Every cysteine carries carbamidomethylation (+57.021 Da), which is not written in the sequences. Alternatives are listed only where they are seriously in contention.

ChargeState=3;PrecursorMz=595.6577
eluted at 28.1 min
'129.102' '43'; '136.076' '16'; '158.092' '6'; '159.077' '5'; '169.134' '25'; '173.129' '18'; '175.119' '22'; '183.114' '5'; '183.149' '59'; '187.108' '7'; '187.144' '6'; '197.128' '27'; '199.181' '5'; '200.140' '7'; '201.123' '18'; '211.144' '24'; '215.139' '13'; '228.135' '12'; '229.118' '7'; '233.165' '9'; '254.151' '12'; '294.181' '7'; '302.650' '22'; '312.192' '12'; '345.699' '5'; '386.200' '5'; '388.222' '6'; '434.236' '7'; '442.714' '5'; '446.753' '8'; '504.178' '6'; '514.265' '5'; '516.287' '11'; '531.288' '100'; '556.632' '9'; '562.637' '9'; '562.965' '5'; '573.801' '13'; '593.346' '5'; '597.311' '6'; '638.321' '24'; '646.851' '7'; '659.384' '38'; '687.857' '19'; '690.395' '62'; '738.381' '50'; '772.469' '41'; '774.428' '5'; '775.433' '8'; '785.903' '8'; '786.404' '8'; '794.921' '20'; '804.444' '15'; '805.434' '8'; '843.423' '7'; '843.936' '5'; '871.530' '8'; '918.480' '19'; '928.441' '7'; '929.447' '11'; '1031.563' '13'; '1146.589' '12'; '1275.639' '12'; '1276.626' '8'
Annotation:
158.092  y1-NH3
159.077  GT internal
169.134  a2
173.129  TV-CO internal
175.119  y1
183.114  TV-H2O internal
183.149  PL-CO internal
187.144  LT-CO internal
197.128  b2
201.123  TV internal
211.144  PL internal
215.139  LT internal
229.118  VE internal
294.181  PLT-H2O internal
312.192  PLT internal
434.236  y4
504.178  VEDC internal
514.265  y5-NH3
516.287  y9++
531.288  y5
562.637  y15+++
573.801  y10++
638.321  y11++
659.384  y6
687.857  y12++
738.381  y13++
772.469  y7
786.404  y14-NH3++
794.921  y14++
871.530  y8
1031.563  y9
1146.589  y10
1275.639  y11
Candidates, best first:
1. VPLTVEDCVIKPGTTR - confident
Mods: only the fixed ones; Elemental formula: C77H133N21O25S; Calculated monoisotopic mass: 1783.9502 Da; Matched intensity: 65%; Bonds covered: 13 of 15; From protein: DnaJ homolog subfamily B member 13 (A0A068Y8S0); Protein positions: 295-310

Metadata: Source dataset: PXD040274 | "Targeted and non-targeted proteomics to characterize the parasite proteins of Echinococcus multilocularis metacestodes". Species of origin: Echinococcus multilocularis. Conditions of this sample: material: metacestode vesicle tissue; method: nanoLC C18, Q Exactive, data-dependent label-free. Protein digestion was performed with trypsin. Fragmented using HCD.